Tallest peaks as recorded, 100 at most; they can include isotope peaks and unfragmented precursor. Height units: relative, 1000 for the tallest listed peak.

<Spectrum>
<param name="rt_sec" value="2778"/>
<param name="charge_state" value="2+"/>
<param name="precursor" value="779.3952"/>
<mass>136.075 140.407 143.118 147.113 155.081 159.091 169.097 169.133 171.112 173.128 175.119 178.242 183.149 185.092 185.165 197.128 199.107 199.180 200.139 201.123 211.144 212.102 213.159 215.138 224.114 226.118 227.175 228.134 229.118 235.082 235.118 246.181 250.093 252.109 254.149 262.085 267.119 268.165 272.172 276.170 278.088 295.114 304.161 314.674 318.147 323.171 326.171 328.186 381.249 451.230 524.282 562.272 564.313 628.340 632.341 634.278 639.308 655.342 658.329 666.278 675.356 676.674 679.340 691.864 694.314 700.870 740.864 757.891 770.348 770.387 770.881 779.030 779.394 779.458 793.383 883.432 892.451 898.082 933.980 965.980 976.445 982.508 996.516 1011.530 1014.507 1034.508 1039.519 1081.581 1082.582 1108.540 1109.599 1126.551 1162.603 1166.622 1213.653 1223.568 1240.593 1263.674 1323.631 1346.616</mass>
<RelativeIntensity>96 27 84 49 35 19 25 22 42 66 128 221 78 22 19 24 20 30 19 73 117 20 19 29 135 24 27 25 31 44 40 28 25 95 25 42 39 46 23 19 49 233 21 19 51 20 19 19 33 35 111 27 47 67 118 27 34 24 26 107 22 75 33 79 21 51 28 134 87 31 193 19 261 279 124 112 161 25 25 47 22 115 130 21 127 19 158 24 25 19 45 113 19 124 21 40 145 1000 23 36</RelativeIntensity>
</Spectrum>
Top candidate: [+43.0058]-NHPGLLLMDTTFR
Estimated confidence: probable
Mods: carbamylation on the N-terminus
Molecular formula: C68H108N20O20S
Theoretical neutral mass: 1556.7769 Da
Cleavages seen: 10 of 12
Taxon: Homo sapiens
Order not fixed by the main ion series: T10-F12
Fragment assignments:
* 143.118 = internal GL-CO
* 155.081 = internal PG
* 171.112 = internal GL
* 175.119 = y1
* 199.180 = internal LL-CO
* 227.175 = internal LL
* 235.118 = internal HP
* 267.119 = a2
* 268.165 = internal PGL
* 278.088 = b2-NH3
* 295.114 = b2
* 381.249 = internal PGLL
* 524.282 = y4
* 562.272 = b5
* 632.341 = y11(2+)
* 639.308 = y5
* 658.329 = b6-NH3
* 675.356 = b6
* 691.864 = y12-H2O(2+)
* 700.870 = y12(2+)
* 770.348 = y6
* 770.387 = precursor-H2O(2+)
* 770.881 = precursor-NH3(2+)
* 779.394 = precursor(2+)
* 883.432 = y7
* 996.516 = y8
* 1034.508 = b9
* 1109.599 = y9
* 1166.622 = y10
* 1263.674 = y11

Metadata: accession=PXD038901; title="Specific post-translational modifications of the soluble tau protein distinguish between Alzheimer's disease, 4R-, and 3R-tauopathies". The specimen is from Homo sapiens. Recorded for this sample: material: post mortem brain cortex. Enzymatic digestion was performed using trypsin. Note that the data were acquired on Orbitrap Fusion Lumos with HCD fragmentation.